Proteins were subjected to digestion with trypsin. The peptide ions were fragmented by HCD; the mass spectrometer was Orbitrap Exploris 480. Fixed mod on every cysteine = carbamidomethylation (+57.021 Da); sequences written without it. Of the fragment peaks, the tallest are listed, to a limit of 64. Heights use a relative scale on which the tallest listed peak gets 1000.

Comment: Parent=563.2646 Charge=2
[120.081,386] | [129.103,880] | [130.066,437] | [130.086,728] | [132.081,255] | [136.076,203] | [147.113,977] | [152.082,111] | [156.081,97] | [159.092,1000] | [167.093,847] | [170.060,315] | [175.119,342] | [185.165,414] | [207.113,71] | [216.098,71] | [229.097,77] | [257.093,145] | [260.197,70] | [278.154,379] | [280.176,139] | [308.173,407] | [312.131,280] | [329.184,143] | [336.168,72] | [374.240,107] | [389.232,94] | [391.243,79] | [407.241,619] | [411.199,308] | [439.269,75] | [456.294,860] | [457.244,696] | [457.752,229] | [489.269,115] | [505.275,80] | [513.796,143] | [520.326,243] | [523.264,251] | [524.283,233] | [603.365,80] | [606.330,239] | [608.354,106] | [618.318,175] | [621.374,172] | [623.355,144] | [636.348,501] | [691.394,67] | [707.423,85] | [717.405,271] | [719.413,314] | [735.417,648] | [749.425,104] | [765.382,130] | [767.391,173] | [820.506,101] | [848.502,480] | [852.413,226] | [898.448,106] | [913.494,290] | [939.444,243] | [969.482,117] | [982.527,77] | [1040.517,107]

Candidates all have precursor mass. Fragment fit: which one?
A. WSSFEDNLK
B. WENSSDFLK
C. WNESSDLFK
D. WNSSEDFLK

A, namely WSSFEDNLK. How many b and y ions does each candidate match? 8 for A, 3 for B, 2 for C and 3 for D.

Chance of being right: 0.99
Assigned peaks: 147.11 y1, 260.20 y2, 374.24 y3, 489.27 y4, 618.32 y5, 765.38 y6, 852.41 y7, 939.44 y8, 129.10 y1-H2O, 130.09 y1-NH3, 120.08 Imm-F, 159.09 Imm-W
Apparently also in the isolation window: SSHVIVMAATNRPNSIDPALR [z=4] - 175.12 y1, 312.13 b3, 411.20 b4, 456.29 y4, 524.28 b5, 623.36 b6